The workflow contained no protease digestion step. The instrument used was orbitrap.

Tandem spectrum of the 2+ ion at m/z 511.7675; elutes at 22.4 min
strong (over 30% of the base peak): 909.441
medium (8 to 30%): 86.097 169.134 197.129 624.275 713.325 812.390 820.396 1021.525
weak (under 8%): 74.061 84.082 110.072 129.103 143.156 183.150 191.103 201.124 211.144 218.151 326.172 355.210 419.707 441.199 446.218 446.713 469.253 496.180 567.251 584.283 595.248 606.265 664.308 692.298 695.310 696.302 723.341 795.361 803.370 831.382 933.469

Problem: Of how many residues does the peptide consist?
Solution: Residue count: 9.

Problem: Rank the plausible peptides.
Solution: IPVEDNHKA
Est. probability: 0.99
Alternatives: none found

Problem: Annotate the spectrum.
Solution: 218.151: y2 | 355.210: y3 | 469.253: y4 | 584.283: y5 | 713.325: y6 | 812.390: y7 | 909.441: y8 | 211.144: b2 | 933.469: b8 | 201.124: y2-17 | 567.251: y5-17 | 695.310: y6-18 | 696.302: y6-17 | 795.361: y7-17 | 446.218: y8-18^2 | 446.713: y8-17^2 | 183.150: a2 | 169.134: int(PV-28) | 197.129: int(PV) | 326.172: int(PVE) | 441.199: int(PVED) | 496.180: int(EDNH) | 692.298: int(PVEDNH) | 84.082: imm(K-17) | 86.097: imm(L/I) | 110.072: imm(H)

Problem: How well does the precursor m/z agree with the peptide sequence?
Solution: The theoretical value, m/z 511.7669, yields a relative error of +1.2 ppm.

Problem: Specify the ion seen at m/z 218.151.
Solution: The signal at m/z 218.151 corresponds to y2, namely the last 2 residues (KA), charge 1+.

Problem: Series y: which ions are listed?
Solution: y2, y3, y4, y5, y6, y7 and y8.